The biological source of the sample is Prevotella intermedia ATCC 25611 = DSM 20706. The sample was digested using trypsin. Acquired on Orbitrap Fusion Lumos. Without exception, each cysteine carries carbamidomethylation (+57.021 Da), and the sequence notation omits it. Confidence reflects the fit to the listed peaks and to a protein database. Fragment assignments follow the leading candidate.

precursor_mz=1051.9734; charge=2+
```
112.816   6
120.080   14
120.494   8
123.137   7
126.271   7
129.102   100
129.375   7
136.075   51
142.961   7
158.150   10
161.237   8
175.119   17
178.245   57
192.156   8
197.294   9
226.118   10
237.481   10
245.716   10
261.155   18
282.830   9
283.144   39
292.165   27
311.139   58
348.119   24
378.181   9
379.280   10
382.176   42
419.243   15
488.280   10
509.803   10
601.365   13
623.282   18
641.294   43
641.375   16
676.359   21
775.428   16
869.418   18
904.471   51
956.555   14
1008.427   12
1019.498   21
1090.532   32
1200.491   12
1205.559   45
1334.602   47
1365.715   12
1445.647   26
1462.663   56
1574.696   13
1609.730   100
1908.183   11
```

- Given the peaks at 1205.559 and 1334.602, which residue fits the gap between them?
  Spacing 129.043 -> glutamate (E), residue mass 129.043.

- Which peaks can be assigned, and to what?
  175.119	y1
419.243	y3
676.359	y5
775.428	y6
904.471	y7
1019.498	y8
1090.532	y9
1205.559	y10
1334.602	y11
1462.663	y12
1609.730	y13
869.418	y14++
641.294	b5
1445.647	y12-NH3
348.119	b3-H2O
623.282	b5-H2O
292.165	internal-YK
120.080	F immonium
136.075	Y immonium

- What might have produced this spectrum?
  #1 DSYKFQEDADEVAWLMR, probability 99%
Likely interfering peptide: FYALEDGSYTNQILNINK (2+), giving y2 261.155, b2 311.139, b3 382.176, y4 488.280, y5 601.365, y8 956.555